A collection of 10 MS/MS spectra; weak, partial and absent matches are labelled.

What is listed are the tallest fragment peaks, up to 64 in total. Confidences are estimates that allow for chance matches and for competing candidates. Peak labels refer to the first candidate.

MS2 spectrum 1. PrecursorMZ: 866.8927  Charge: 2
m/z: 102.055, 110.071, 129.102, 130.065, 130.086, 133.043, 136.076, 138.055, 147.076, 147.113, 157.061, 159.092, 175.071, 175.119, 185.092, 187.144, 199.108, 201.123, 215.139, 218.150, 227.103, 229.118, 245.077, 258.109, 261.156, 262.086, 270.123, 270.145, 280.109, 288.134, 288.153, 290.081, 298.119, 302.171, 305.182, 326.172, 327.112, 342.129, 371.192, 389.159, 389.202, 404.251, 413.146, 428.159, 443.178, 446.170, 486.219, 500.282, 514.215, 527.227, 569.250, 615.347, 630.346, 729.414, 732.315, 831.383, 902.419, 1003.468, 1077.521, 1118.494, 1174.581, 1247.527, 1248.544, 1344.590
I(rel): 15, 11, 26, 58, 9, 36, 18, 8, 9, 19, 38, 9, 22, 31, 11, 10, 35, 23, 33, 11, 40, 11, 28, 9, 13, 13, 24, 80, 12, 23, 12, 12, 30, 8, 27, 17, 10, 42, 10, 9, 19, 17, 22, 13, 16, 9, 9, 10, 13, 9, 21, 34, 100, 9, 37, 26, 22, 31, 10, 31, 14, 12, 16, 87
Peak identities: y1 (175.119), y4 (569.250), y5 (732.315), y8 (1003.468), y9 (1118.494), y10 (1247.527), y11 (1344.590), b2 (175.071), b3 (288.153), b4 (389.202), b9 (902.419), y3-NH3 (389.159), b2-H2O (157.061), b3-H2O (270.145), b4-H2O (371.192), a2 (147.076), int. SLT (302.171), int. PED (342.129), int. TPED (443.178), int. PEDTA (514.215), imm E (102.055), imm C(cam) (133.043), imm Y (136.076)
Call: SSLTPEDTAVYYC(+57.02)AR
Certainty: secure

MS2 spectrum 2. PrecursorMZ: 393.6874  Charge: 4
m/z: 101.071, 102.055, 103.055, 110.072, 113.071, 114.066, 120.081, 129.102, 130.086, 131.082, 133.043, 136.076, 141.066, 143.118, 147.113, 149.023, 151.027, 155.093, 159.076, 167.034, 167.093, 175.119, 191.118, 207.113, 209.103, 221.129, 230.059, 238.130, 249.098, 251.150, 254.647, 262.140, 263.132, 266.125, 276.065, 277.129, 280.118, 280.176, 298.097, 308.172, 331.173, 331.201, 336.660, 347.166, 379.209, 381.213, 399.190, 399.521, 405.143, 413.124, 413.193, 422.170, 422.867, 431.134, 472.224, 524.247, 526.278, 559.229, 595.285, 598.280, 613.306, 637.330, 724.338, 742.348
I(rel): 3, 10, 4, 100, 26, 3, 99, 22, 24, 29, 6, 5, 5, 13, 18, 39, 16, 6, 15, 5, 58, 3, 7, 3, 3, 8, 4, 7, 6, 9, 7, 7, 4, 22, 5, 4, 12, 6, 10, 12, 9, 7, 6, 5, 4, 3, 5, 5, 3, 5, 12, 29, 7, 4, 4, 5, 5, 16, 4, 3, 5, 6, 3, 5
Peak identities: y1 (147.113), y2 (262.140), y3 (422.170), y4 (559.229), y4++ (280.118), y5++ (336.660), y9++ (598.280), y9+++ (399.190), y10+++ (422.867), b2 (159.076), y1-H2O (129.102), y1-NH3 (130.086), y3-NH3 (405.143), b2-H2O (141.066), b5-H2O++ (277.129), a2 (131.082), int. AH(+57.02)-CO (238.130), int. LH (251.150), int. AH(+57.02) (266.125), int. C(+57.02)D (276.065), int. H(+57.02)L-CO (280.176), int. HC(+57.02) (298.097), int. H(+57.02)L (308.172), int. AH(+57.02)L (379.209), int. HC(+57.02)D (413.124), int. FAH(+57.02) (413.193), int. H(+57.02)LSE (524.247), int. FAH(+57.02)L (526.278), imm E (102.055), imm H (110.072), imm F (120.081), imm C(cam) (133.043), y9+++ isotope (399.521)
Call: GTFAH(+57.02)LSELHC(+57.02)DK
Certainty: uncertain
Runners-up: GTFAHLSE(+57.02)LHC(+57.02)DK, outside chance
Same sequence; the site is what is uncertain.

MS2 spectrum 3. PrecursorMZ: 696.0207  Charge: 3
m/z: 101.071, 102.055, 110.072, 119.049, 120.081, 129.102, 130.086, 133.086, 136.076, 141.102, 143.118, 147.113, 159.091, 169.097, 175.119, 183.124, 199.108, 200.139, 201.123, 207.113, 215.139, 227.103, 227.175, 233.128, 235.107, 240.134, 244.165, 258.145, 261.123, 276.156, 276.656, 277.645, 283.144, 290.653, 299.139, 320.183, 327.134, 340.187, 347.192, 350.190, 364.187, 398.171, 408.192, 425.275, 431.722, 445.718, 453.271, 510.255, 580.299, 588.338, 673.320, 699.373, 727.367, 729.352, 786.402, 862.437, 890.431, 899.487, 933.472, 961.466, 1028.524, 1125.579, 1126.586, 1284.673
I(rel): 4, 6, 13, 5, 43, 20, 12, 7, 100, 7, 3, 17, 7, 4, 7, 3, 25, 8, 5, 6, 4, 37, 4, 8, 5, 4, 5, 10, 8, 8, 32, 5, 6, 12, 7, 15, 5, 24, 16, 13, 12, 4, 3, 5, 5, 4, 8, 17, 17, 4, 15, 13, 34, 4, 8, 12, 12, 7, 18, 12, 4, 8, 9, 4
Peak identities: y1 (147.113), y2 (276.156), y3 (347.192), y4 (510.255), y5 (673.320), y6 (786.402), y7 (899.487), y8 (1028.524), y9 (1125.579), b1 (183.124), b2 (320.183), b4 (580.299), b4++ (290.653), b5 (727.367), b5++ (364.187), b6 (890.431), b6++ (445.718), b7 (961.466), y1-H2O (129.102), y1-NH3 (130.086), y2-H2O (258.145), a5 (699.373), a6 (862.437), a7 (933.472), int. AP-CO (141.102), int. AP (169.097), int. PE-CO (199.108), int. YA-CO (207.113), int. PE (227.103), int. LL (227.175), int. PY-CO (233.128), int. YA (235.107), int. PY (261.123), int. YY-CO (299.139), int. YY (327.134), int. PEL (340.187), int. YYA (398.171), int. PYF (408.192), int. PELL (453.271), imm E (102.055), imm H (110.072), imm F (120.081), imm Y (136.076), y9 isotope (1126.586)
Call: (+26.02)-RHPYFYAPELLYYAEK
Certainty: probable

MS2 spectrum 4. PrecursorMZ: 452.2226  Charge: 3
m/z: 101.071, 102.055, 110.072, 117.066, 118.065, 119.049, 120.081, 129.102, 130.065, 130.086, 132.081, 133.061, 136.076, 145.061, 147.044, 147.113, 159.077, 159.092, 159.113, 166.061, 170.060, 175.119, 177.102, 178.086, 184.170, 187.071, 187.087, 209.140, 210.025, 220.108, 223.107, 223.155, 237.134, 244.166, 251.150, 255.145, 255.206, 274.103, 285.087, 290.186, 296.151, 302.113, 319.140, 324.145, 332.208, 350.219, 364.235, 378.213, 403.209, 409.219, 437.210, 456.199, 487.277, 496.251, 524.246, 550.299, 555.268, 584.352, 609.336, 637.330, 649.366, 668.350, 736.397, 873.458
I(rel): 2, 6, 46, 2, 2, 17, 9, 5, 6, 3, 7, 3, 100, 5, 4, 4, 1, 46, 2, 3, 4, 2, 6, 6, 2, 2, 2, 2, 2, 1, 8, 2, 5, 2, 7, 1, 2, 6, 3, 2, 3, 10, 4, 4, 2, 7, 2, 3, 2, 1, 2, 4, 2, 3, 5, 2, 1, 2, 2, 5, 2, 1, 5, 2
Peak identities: y1 (133.061), y2 (319.140), y3 (456.199), y4 (555.268), y5 (668.350), y6++ (403.209), y2-NH3 (302.113), a2 (223.107), int. SG-CO (117.066), int. SG (145.061), int. GE-CO (159.077), int. GE (187.071), int. VH-CO (209.140), int. LH-CO (223.155), int. VH (237.134), int. LH (251.150), int. SGE (274.103), int. HW-CO (296.151), int. HW (324.145), int. HLV (350.219), int. LHL (364.235), int. HLVH (487.277), imm E (102.055), imm H (110.072), imm Y (136.076), imm W (159.092)
Call: YSGELHLVHWN
Certainty: probable

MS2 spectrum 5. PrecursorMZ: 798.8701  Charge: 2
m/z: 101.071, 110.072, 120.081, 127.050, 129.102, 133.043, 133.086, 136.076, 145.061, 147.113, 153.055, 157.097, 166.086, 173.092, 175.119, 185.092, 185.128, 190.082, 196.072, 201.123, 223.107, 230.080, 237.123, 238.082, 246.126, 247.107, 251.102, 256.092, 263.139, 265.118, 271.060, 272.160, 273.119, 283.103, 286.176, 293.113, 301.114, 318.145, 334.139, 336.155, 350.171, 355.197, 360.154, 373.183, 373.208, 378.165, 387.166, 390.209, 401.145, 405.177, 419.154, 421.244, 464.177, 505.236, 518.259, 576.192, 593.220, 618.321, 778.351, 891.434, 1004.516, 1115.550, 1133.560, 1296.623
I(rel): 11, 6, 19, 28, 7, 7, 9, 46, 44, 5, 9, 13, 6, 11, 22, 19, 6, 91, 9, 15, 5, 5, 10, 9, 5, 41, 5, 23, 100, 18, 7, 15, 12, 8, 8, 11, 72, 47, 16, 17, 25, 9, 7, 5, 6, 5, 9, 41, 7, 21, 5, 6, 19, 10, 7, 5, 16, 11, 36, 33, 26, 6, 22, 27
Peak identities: y1 (175.119), y3 (390.209), y4 (505.236), y5 (618.321), y6 (778.351), y7 (891.434), y8 (1004.516), y9 (1133.560), y10 (1296.623), b2 (301.114), b3 (464.177), b4 (593.220), y3-NH3 (373.183), y9-H2O (1115.550), b2-H2O (283.103), b4-NH3 (576.192), a1 (145.061), a2 (273.119), imm Q (101.071), imm C(cam) (133.043), imm Y (136.076)
Call: (+57.02)-DQYELLC(+57.02)LDNTR
Certainty: uncertain
Runners-up: D(+57.02)QYELLC(+57.02)LDNTR, outside chance
Same sequence; the site is what is uncertain.

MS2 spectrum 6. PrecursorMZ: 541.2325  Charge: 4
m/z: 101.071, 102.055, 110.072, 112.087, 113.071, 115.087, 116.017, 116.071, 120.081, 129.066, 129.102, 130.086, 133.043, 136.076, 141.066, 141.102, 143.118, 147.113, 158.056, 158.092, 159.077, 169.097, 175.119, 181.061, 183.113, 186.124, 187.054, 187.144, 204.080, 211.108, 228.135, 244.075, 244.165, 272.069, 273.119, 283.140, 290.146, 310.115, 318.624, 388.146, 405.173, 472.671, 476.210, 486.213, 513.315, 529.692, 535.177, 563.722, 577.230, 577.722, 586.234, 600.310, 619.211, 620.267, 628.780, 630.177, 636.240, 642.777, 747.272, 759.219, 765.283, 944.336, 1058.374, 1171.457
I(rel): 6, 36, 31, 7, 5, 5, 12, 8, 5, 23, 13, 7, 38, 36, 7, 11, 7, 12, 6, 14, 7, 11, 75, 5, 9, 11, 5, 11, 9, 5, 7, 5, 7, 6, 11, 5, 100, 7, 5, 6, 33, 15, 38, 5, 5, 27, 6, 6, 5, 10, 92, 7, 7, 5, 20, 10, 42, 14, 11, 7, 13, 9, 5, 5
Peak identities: y1 (175.119), y2 (290.146), y3 (405.173), y4 (476.210), y5 (636.240), y5++ (318.624), y6 (765.283), b2 (228.135), b9 (1171.457), b9++ (586.234), b10++ (642.777), y1-NH3 (158.092), y2-NH3 (273.119), y3-NH3 (388.146), y5-NH3 (619.211), y6-H2O (747.272), b2-NH3 (211.108), b9-H2O++ (577.230), b9-NH3++ (577.722), imm E (102.055), imm H (110.072), imm R-NH3 (112.087), imm C(cam) (133.043)
Call: INKEC(+57.02)C(+57.02)H(+57.02)GDLLEC(+57.02)ADDR
Certainty: outside chance
Runners-up: (+57.02)-INKEC(+57.02)C(+57.02)HGDLLEC(+57.02)ADDR, outside chance; INKE(+57.02)C(+57.02)C(+57.02)HGDLLEC(+57.02)ADDR, outside chance; INKEC(+57.02)C(+57.02)HGD(+57.02)LLEC(+57.02)ADDR, outside chance
Same sequence; the site is what is uncertain.

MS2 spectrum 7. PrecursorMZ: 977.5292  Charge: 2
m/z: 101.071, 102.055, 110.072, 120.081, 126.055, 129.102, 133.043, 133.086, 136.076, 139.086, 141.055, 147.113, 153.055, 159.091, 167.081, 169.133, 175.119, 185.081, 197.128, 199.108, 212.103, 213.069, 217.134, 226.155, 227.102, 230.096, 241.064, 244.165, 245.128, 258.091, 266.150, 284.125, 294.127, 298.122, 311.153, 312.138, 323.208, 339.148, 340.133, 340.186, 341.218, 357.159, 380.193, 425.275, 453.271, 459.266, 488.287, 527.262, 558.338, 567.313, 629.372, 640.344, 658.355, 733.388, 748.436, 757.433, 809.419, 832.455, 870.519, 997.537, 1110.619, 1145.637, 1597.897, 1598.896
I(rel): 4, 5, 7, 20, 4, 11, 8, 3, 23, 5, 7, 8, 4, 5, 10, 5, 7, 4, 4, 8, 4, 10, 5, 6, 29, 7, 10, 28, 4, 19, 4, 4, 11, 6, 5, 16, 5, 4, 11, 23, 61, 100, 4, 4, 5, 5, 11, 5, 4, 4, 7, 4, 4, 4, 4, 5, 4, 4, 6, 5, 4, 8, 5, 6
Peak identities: y1 (147.113), y2 (244.165), y3 (341.218), y4 (488.287), y6 (748.436), y11 (1145.637), y15 (1597.897), b2 (258.091), b3 (357.159), b7 (809.419), y1-H2O (129.102), y2-H2O (226.155), y3-H2O (323.208), b3-H2O (339.148), a1 (133.043), a2 (230.096), int. PV-CO (169.133), int. PV (197.128), int. PE-CO (199.108), int. GGP (212.103), int. FP-CO (217.134), int. PE (227.102), int. FP (245.128), int. PEL (340.186), int. PELL (453.271), int. PELLGG (567.313), imm E (102.055), imm F (120.081), y15 isotope (1598.896)
Call: C(+57.02)PVPELLGGPSVFIFPPK
Certainty: probable

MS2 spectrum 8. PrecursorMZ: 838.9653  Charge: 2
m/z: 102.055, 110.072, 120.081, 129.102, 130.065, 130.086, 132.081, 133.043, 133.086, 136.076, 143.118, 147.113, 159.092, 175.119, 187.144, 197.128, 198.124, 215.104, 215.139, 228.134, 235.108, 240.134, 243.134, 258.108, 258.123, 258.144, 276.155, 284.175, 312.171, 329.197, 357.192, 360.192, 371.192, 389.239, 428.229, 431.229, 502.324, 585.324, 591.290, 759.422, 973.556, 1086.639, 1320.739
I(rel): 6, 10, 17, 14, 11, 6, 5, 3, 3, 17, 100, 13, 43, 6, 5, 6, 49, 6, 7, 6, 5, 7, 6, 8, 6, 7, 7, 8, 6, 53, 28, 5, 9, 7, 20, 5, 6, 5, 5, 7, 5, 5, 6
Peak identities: y1 (147.113), y2 (276.155), y3 (389.239), y4 (502.324), y6 (759.422), y8 (973.556), y9 (1086.639), y11 (1320.739), b2 (357.192), b3 (428.229), b4 (591.290), y1-H2O (129.102), y1-NH3 (130.086), y2-H2O (258.144), a1 (143.118), a2 (329.197), int. LT-CO (187.144), int. LT-H2O (197.128), int. LT (215.139), int. AY (235.108), int. IE (243.134), int. EQ (258.108), int. WA (258.123), int. IEQ (371.192), imm E (102.055), imm Y (136.076), imm W (159.092)
Call: (+57.02)-LWAYLTIEQLLEK
Certainty: favoured

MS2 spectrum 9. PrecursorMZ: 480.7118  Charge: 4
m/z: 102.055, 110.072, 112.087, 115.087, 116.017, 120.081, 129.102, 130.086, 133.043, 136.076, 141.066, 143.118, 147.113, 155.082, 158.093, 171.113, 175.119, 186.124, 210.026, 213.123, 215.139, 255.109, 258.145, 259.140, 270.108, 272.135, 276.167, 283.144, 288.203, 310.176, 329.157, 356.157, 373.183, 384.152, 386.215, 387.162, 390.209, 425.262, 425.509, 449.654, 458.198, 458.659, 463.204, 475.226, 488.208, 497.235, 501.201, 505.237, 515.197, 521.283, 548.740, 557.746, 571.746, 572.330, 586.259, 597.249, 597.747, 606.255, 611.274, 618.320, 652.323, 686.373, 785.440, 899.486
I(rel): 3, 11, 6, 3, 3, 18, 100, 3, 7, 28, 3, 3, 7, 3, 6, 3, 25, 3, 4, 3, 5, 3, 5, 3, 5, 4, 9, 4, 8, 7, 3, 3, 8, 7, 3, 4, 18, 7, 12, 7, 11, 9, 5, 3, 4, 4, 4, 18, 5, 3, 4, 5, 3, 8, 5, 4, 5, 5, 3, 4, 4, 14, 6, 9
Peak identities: y1 (175.119), y2 (276.167), y3 (390.209), y4 (505.237), y5 (618.320), b4 (458.198), b5 (586.259), b7++ (458.659), b8++ (515.197), b9++ (571.746), y1-NH3 (158.093), y2-NH3 (259.140), y3-NH3 (373.183), y4-NH3 (488.208), b7-H2O++ (449.654), int. DRD (387.162), imm R-NH3 (112.087), imm C(cam) (133.043), imm Y (136.076)
Call: ADRDQYELLC(+57.02)LDNTR with a calcium ion in place of two protons (+37.947 Da) (unlocalised)
Certainty: probable

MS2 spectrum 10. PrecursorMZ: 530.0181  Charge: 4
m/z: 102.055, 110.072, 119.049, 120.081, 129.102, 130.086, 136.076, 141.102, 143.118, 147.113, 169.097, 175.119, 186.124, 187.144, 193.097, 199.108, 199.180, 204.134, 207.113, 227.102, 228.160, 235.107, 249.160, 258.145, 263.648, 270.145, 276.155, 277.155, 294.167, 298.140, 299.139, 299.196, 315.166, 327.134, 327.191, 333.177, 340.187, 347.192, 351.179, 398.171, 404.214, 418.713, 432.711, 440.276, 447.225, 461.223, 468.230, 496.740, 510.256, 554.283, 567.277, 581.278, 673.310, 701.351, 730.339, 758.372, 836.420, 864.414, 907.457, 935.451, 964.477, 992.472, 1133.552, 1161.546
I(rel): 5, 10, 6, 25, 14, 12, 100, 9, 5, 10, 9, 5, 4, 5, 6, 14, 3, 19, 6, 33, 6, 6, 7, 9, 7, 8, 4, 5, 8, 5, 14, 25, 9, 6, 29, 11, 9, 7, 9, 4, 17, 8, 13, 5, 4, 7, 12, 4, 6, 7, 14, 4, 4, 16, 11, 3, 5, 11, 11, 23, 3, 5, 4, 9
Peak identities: y1 (147.113), y2 (333.177), y3 (404.214), y4 (567.277), y5 (730.339), b2 (294.167), b4 (554.283), b5 (701.351), b5++ (351.179), b6 (864.414), b6++ (432.711), b7 (935.451), b7++ (468.230), b9 (1161.546), b9++ (581.278), y1-H2O (129.102), y1-NH3 (130.086), y2-H2O (315.166), b2-H2O (276.155), a6 (836.420), a7 (907.457), a9 (1133.552), int. AP-CO (141.102), int. AP (169.097), int. PE-CO (199.108), int. YA-CO (207.113), int. PE (227.102), int. YA (235.107), int. LY-CO (249.160), int. LY (277.155), int. APE (298.140), int. YY-CO (299.139), int. YY (327.134), int. PEL (340.187), int. YYA (398.171), imm E (102.055), imm H (110.072), imm F (120.081), imm Y (136.076)
Call: RHPYFYAPELLYYAE(+57.02)K
Certainty: favoured

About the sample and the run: Taxonomy: Rattus norvegicus. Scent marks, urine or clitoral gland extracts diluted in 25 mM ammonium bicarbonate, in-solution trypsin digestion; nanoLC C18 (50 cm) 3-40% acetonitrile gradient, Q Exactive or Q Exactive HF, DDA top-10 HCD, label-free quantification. enzyme=trypsin.